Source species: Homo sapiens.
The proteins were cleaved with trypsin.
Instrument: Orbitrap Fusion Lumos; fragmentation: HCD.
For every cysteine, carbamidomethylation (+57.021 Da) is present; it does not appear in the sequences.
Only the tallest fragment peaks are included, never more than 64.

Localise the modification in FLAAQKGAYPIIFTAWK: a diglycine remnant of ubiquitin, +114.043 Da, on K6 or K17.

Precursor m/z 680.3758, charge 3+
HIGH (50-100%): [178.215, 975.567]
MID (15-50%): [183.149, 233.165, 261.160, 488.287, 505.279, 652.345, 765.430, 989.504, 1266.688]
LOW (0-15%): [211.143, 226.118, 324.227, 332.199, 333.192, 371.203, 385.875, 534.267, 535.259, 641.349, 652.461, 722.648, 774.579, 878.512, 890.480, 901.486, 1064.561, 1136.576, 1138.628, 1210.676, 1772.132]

The peptide is FLAAQK(gg)GAYPIIFTAWK; the site is K6. Putting the modification on K6 matches y_5 at 652.345, y_6 at 765.430 and y_8 at 975.567; putting it on K17 does not.

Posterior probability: 99%
Identified fragments:
| m/z | ion |
|---|---|
| 975.567 | y_8 |
| 233.165 | a_2 |
| 765.430 | y_6 |
| 261.160 | b_2 |
| 652.345 | y_5 |
| 1266.688 | y_11 |
| 183.149 | internal PI-CO |
| 505.279 | y_4 |
| 488.287 | y_8++ |
| 211.143 | internal PI |
| 534.267 | internal K(gg)GAY |
| 333.192 | y_2 |
| 332.199 | b_3 |
| 1138.628 | y_9 |
| 878.512 | y_7 |
| 1064.561 | b_9 |
| 371.203 | internal QK(gg) |
| 901.486 | b_8 |
| 324.227 | internal PII |